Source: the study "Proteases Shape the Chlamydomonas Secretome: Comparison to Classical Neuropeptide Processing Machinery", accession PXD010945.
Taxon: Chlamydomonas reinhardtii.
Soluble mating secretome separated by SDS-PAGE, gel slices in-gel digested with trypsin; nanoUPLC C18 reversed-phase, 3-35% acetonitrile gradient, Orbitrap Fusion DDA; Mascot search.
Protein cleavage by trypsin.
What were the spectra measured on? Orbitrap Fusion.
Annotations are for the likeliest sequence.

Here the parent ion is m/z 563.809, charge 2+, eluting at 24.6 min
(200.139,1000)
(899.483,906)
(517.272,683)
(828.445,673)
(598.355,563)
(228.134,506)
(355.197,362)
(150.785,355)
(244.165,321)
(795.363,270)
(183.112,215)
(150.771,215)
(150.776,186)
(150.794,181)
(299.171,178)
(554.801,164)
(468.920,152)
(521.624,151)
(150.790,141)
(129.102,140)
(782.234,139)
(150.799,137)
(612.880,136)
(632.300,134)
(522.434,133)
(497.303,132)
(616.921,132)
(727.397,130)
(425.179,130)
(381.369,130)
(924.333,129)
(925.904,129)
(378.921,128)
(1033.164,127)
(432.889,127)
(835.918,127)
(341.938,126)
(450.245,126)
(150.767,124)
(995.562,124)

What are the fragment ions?
129.102 (y1-H2O); 200.139 (a2); 228.134 (b2); 244.165 (y2); 299.171 (b3); 355.197 (y6-H2O++); 450.245 (y8++); 554.801 (precursor-H2O++); 598.355 (y5); 727.397 (y6); 828.445 (y7); 899.483 (y8)

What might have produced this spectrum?
1. NLATEPEKPK	99%